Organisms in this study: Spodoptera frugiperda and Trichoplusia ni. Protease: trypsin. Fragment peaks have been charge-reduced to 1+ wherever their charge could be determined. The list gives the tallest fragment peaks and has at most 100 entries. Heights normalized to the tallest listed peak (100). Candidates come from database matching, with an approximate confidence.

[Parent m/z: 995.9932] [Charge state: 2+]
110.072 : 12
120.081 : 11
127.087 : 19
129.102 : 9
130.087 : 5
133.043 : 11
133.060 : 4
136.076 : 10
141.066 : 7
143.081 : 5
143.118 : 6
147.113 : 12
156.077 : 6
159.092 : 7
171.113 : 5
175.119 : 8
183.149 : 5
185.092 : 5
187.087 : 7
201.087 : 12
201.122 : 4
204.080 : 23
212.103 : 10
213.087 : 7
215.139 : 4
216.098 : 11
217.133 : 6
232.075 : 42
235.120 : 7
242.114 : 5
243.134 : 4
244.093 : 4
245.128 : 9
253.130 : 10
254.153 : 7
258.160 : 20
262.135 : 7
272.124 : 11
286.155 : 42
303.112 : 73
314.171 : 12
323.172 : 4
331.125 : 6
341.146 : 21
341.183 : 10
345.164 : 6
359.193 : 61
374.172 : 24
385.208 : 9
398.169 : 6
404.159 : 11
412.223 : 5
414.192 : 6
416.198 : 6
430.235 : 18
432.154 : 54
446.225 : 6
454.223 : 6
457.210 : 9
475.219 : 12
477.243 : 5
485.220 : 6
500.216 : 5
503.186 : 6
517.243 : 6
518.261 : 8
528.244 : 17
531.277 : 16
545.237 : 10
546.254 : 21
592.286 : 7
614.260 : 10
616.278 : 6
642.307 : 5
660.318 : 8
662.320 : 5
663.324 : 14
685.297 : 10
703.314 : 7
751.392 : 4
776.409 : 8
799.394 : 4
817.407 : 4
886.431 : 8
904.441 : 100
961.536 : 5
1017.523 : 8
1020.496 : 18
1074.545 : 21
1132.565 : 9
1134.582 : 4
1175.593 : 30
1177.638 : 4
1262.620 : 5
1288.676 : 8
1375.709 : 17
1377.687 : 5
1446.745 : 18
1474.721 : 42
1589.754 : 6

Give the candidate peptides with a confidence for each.
C[Carbamidomethyl]AAEIASITGIPFETAPDK
Certainty: very strong, 99%
Other contenders: n/a

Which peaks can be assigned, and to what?
120.081 [Imm-F] | 129.102 [y1-18] | 130.087 [y1-17] | 133.043 [a1] | 143.081 [int. AA] | 143.118 [int. GI-28] | 147.113 [y1] | 171.113 [int. GI] | 185.092 [int. PD-28] | 201.087 [int. AE] | 201.122 [int. SI] | 204.080 [a2] | 213.087 [int. PD] | 215.139 [int. IT] | 217.133 [int. PF-28] | 232.075 [b2] | 243.134 [int. EI] | 245.128 [int. PF] | 272.124 [int. AAE] | 303.112 [b3] | 314.171 [int. AEI] | 341.183 [y3-18] | 359.193 [y3] | 374.172 [int. PFE] | 385.208 [int. AAEI] | 404.159 [a4] | 412.223 [y4-18] | 432.154 [b4] | 475.219 [int. PFET] | 517.243 [a5] | 531.277 [y5] | 545.237 [b5] | 546.254 [int. PFETA] | 616.278 [b6] | 642.307 [y6-18] | 660.318 [y6] | 685.297 [b7-18] | 703.314 [b7] | 886.431 [y8-18] | 904.441 [y8] | 1017.523 [y9] | 1074.545 [y10] | 1175.593 [y11] | 1288.676 [y12] | 1375.709 [y13] | 1446.745 [y14]

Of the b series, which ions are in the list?
b2, b3, b4, b5, b6 and b7.

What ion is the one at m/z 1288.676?
The identity of the m/z 1288.676 peak is y12: the last 12 residues (ITGIPFETAPDK), charge 1+.